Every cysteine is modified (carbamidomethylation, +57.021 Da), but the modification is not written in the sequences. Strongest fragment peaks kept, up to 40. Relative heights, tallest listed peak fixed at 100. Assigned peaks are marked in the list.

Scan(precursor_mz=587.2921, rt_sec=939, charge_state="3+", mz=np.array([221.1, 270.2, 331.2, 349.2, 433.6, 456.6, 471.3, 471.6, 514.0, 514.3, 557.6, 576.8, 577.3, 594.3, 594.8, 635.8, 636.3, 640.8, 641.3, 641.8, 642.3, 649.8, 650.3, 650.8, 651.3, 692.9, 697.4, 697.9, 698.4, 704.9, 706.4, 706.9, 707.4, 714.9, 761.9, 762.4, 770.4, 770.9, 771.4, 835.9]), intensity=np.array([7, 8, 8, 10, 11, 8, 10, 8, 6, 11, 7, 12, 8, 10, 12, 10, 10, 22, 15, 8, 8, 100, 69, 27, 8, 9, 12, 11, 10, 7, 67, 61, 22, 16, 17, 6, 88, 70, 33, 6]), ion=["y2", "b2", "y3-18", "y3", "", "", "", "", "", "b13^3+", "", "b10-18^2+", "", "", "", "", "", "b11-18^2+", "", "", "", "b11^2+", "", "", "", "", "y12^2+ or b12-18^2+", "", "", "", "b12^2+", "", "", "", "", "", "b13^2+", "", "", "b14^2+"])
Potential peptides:
  RLPKNETDESQIQMA	very likely, 90%
Modified residues: none
Formula: C72H122N22O27S
Theoretical neutral mass: 1758.8570 Da
Precursor mass error: -1.5 ppm
Backbone bonds with an ion: 5 of 14
Organism: Homo sapiens
Precursor neutral mass: 1758.854 Da
Cleavage: one end was not made by the enzyme
Order not fixed by the main ion series: R1-L2, P3-Q11

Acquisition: Origin (species): Homo sapiens. Recorded for this sample: material: neural retina; clinical group: healthy (no visual impairment). enzyme=chymotrypsin. MS used: timsTOF Pro 2. Expect fragment mass errors of up to 0.5 m/z.